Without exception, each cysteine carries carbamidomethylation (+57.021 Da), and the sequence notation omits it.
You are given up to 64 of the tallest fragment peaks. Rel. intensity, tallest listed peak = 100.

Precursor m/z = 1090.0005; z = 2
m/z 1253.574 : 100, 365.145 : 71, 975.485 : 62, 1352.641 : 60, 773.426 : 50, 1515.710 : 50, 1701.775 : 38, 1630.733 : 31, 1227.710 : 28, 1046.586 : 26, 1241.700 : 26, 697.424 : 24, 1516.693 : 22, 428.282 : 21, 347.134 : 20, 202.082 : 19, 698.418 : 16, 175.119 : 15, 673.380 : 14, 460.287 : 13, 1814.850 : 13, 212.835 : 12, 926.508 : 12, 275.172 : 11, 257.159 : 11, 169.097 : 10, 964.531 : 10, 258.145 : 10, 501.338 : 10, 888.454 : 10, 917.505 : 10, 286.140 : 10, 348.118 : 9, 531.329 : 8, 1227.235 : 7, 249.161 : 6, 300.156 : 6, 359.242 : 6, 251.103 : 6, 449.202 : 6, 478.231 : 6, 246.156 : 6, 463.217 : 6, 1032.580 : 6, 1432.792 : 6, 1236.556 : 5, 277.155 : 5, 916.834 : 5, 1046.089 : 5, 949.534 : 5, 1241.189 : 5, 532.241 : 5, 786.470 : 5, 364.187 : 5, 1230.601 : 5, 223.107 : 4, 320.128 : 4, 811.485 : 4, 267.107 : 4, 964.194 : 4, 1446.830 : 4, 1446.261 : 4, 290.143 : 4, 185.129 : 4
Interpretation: NSYLADYVYDSDNQATLAR (firm)
Modified residues: none | Molecular formula: C94H139N25O35 | Theoretical neutral mass: 2177.9865 Da | Intensity explained: 64% | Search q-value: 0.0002 | Source protein: Zinc protease (SAMN04488557_2613, A0A1I7NLN6) | Order not shown by the fragments: N1-S2, Y9-D10, N13-Q14
Fragment annotation: 175.119 y1, 185.129 internal LA, 202.082 b2, 223.107 internal SY-CO, 246.156 y2, 249.161 internal YL-CO, 251.103 internal SY, 277.155 internal YL, 300.156 internal LAD, 347.134 b3-H2O, 348.118 b3-NH3, 359.242 y3, 364.187 internal SYL, 365.145 b3, 449.202 internal ADYV, 460.287 y4, 463.217 internal YLAD, 478.231 b4, 531.329 y5, 532.241 b5-NH3, 773.426 y7, 888.454 y8, 975.485 y9, 1236.556 y11-NH3, 1253.574 y11, 1352.641 y12, 1515.710 y13, 1630.733 y14, 1701.775 y15, 1814.850 y16

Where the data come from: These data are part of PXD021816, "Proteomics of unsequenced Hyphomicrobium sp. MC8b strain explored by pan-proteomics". The sample analysed here came from Hyphomicrobium sp. MC8b. Experimental condition: strain: MC8b; material: cells; medium: mineral minimal medium; time: exponential phase; genome: PRJEB40967. Proteolytic enzyme: trypsin. The data come from Q Exactive HF.